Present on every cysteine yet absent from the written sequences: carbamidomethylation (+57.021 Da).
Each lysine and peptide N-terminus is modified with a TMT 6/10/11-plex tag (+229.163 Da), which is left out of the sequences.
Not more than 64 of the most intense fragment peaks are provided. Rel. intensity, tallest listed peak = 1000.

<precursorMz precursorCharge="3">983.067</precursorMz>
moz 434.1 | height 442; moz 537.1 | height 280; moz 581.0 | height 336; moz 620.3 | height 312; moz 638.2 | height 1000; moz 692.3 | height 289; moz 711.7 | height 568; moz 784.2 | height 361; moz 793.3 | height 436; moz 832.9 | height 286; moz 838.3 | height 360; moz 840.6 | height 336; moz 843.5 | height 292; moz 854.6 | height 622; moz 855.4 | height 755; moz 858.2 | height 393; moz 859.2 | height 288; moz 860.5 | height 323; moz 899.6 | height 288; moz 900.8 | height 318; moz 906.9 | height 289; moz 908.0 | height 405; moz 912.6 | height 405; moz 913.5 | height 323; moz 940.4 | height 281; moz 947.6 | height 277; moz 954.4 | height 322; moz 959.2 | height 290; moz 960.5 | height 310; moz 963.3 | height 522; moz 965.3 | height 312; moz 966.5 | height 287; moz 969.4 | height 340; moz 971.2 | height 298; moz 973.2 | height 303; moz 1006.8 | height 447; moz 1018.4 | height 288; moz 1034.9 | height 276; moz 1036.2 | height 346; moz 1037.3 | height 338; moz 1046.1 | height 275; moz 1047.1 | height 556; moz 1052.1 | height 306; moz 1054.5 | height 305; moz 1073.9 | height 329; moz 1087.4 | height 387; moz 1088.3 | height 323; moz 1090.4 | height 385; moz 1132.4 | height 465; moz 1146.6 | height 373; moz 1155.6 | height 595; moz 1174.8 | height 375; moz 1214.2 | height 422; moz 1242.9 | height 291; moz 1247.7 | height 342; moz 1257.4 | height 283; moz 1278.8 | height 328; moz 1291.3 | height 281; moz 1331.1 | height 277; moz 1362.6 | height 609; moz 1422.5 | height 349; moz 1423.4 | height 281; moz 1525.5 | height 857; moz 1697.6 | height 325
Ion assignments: 434.1 y(4), 638.2 y(6), 858.2 y(8), 973.2 y(9), 1087.4 y(10), 1422.5 y(13), 711.7 y(13)(2+), 793.3 y(14)(2+), 1018.4 y(18)(2+), 1047.1 y(19)(2+), 1214.2 y(23)(2+), 1331.1 y(25)(2+), 692.3 b(6), 855.4 b(7), 969.4 b(9), 1132.4 b(10), 1362.6 b(12), 1697.6 b(15), 1073.9 b(19)(2+), 1155.6 b(20)(2+), 1257.4 b(22)(2+), 899.6 y(16)-H2O(2+), 1146.6 b(20)-H2O(2+), 1088.3 y(10) M+1, 1423.4 y(13) M+1
Leading candidate: GAYGGGYGGYDDYN(deam)GYNDGYGFGSDR
Confidence: good
Also possible: GAYGGGYGGYDDYNGYN(deam)DGYGFGSDR, speculative
Modifications: deamidation on N14
Monoisotopic mass: 2946.1844 Da
Bond coverage: 16 of 25
Protein: Heterogeneous nuclear ribonucleoprotein H (HNRNPH1, P31943)
Location: 234-259
Species: Homo sapiens

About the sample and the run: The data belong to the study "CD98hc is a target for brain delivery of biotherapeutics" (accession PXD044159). Sample species: Homo sapiens. Peptides were generated by digestion with trypsin. Which instrument and fragmentation? Orbitrap Fusion and CID. The fragment scans are low resolution (about ±0.5 m/z).